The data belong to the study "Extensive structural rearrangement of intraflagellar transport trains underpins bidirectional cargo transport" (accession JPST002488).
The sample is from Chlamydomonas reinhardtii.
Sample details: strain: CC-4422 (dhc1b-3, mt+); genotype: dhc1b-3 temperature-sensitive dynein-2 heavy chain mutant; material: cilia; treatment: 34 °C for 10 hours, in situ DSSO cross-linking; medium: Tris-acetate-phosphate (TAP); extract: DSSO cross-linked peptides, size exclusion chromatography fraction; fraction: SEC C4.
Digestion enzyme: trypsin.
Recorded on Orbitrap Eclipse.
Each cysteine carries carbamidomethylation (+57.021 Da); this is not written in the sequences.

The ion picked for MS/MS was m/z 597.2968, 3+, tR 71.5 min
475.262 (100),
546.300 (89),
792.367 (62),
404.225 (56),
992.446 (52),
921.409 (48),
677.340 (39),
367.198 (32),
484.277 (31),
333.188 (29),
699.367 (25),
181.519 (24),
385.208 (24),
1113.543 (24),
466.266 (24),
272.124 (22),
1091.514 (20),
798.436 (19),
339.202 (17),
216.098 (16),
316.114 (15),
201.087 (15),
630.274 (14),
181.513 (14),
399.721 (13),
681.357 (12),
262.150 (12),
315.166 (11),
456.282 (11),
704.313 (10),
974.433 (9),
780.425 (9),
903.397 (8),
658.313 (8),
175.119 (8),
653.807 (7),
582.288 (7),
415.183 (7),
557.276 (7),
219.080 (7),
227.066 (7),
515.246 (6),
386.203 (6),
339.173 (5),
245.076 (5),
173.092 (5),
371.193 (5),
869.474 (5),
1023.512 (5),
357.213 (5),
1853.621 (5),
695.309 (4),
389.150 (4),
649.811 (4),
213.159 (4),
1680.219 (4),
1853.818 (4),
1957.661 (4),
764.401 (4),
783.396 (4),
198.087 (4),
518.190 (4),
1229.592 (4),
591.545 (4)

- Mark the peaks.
  m/z 175.119: y1
m/z 262.150: y2
m/z 333.188: y3
m/z 404.225: y4
m/z 475.262: y5
m/z 546.300: y6
m/z 677.340: y7
m/z 339.173: y7^2
m/z 792.367: y8
m/z 921.409: y9
m/z 992.446: y10
m/z 1091.514: y11
m/z 653.807: y13^2
m/z 201.087: b2
m/z 272.124: b3
m/z 385.208: b4
m/z 484.277: b5
m/z 699.367: b7
m/z 798.436: b8
m/z 869.474: b9
m/z 1113.543: b11
m/z 903.397: y9-H2O
m/z 974.433: y10-H2O
m/z 367.198: b4-H2O
m/z 466.266: b5-H2O
m/z 681.357: b7-H2O
m/z 780.425: b8-H2O
m/z 173.092: a2
m/z 357.213: a4
m/z 456.282: a5
m/z 198.087: int(SQ-H2O)
m/z 213.159: int(LV)
m/z 216.098: int(SQ)
m/z 227.066: int(ED-H2O)
m/z 245.076: int(ED)
m/z 315.166: int(VSQ)
m/z 316.114: int(AED)
m/z 386.203: int(SQVA)
m/z 389.150: int(DMAA)
m/z 415.183: int(VAED)

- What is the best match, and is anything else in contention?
    EAALVSQVAEDMAAAASR (99%)

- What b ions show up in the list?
  b2, b3, b4, b5, b7, b8, b9 and b11.

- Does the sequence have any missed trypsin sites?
  None present.

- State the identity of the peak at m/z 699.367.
  It is b7 at m/z 699.367: the first 7 residues (EAALVSQ), charge 1+.